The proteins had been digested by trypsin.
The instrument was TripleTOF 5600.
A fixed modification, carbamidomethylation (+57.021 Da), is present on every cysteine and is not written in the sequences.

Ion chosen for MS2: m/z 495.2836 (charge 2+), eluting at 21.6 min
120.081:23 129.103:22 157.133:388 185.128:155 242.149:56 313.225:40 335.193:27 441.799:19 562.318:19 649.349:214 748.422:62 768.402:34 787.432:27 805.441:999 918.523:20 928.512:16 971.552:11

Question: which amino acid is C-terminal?
That is lysine (K).

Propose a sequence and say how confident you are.
1) AIGVSNLSTK: 0.99

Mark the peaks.
335.193 = y3 +STK, 562.318 = y5 +NL, 649.349 = y6 +S, 748.422 = y7 +V, 805.441 = y8 +G, 918.523 = y9 +I, 185.128 = b2 +AI, 242.149 = b3 +G, 129.103 = y1-H2O, 787.432 = y8-H2O, 157.133 = a2

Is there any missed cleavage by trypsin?
Zero missed sites.

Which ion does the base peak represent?
Ion: y8. m/z: 805.441. Corresponds to the last 8 residues (GVSNLSTK), charge 1+.

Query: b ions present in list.
b2 and b3.